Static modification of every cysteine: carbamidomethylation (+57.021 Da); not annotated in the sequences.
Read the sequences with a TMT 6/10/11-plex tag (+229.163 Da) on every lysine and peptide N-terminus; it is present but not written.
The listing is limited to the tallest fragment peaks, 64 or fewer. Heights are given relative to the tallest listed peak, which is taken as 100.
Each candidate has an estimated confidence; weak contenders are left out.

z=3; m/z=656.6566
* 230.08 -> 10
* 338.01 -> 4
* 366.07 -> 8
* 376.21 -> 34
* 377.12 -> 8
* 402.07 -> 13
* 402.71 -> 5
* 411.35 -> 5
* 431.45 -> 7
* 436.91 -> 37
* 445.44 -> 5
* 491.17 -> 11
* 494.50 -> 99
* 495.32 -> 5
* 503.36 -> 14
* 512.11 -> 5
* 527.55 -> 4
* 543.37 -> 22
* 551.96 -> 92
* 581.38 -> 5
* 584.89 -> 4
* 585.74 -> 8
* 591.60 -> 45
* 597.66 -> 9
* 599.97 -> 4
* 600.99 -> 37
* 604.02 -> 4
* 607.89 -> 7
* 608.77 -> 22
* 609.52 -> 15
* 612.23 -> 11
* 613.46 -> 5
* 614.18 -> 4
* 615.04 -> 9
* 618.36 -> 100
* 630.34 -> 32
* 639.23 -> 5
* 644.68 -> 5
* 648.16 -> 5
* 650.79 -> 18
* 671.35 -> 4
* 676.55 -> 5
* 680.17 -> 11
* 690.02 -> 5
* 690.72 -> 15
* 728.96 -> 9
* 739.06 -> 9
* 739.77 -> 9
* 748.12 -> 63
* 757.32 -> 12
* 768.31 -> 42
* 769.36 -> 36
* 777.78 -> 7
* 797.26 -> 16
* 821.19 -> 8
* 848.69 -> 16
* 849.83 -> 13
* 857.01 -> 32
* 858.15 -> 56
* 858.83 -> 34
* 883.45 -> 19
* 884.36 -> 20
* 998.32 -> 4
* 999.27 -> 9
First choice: SKES[Phospho]DDNYDK
Assignment confidence: high, 98%
PTMs: phosphorylation on S4; Calculated monoisotopic mass: 1966.9494 Da; Explained intensity: 47%; From protein: O-phosphoseryl-tRNA(Sec) selenium transferase (SEPSECS, Q9HD40); Precursor neutral mass: 1966.948 Da; Order not shown by the fragments: S1-E3, N7-Y8
Marked peaks:
376.21  y1
377.12  y1 isotope
402.07  b3 2+
436.91  b4-H3PO4 2+
491.17  y2
494.50  b5-H3PO4 2+
543.37  b5 2+
551.96  b6-H3PO4 2+
600.99  b6 2+
608.77  b7-H3PO4 2+
650.79  precursor-H2O 3+
690.72  b8-H3PO4 2+
739.77  b8 2+
748.12  b9-H3PO4 2+
768.31  y4
797.26  b9 2+
883.45  y5
998.32  y6

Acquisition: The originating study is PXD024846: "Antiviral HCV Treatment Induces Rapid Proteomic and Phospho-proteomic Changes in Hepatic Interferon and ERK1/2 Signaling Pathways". Sample from Homo sapiens. Recorded for this sample: material: liver biopsy; clinical group: chronic hepatitis C virus infection; treatment: before and after direct-acting antiviral therapy mixed in TMT plex. Run on Orbitrap Fusion. Fragments were measured at unit resolution, so match them within 0.5 m/z.